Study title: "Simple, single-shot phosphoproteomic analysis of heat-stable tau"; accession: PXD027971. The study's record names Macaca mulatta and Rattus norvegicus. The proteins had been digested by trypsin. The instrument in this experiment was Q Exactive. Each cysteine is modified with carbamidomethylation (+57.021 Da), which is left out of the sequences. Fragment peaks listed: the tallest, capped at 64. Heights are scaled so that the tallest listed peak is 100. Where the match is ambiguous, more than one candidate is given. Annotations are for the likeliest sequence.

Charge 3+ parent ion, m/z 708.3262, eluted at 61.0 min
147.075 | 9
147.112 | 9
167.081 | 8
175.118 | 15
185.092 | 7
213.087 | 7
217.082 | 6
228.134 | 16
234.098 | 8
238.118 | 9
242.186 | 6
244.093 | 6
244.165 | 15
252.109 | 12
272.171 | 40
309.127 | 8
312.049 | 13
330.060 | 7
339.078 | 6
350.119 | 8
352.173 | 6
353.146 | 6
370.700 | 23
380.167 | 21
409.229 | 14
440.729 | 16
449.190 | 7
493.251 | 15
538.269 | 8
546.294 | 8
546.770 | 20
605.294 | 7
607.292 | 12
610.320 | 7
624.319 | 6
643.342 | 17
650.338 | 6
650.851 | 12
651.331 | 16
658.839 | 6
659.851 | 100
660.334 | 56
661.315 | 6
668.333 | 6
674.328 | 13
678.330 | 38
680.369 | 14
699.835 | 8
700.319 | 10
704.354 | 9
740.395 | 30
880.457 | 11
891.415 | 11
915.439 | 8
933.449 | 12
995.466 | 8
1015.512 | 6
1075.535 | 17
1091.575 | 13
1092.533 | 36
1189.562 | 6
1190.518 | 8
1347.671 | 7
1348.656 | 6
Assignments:
ion	m/z
int PS-H2O	167.081
y1	175.118
int PS	185.092
int PD	213.087
int IN	228.134
b3-H2O	234.098
b3	252.109
y2	272.171
b4	309.127
a5	352.173
y6++	370.700
b5	380.167
y3	409.229
y8-H3PO4++	440.729
b6	493.251
y4	546.294
y10-H3PO4++	546.770
b7	607.292
y5	643.342
a8	650.338
y13-H3PO4++	674.328
b8	678.330
y6	740.395
y8-H3PO4	880.457
b11-H2O	915.439
b11	933.449
y10-H3PO4	1092.533
y10	1190.518
What it could be:
#1 GGHGAINAPSAPDAS[+79.9663]PPHHPR: 0.99
Modified residues: phosphorylation on S15; Monoisotopic mass: 2121.9494 Da; Precursor mass error: +3.5 ppm; Explained intensity: 49%; Bond coverage: 13 of 20; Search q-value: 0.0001; Measured neutral mass: 2121.957 Da; Order taken from the database: G1-H3, P9-A11, P12-S15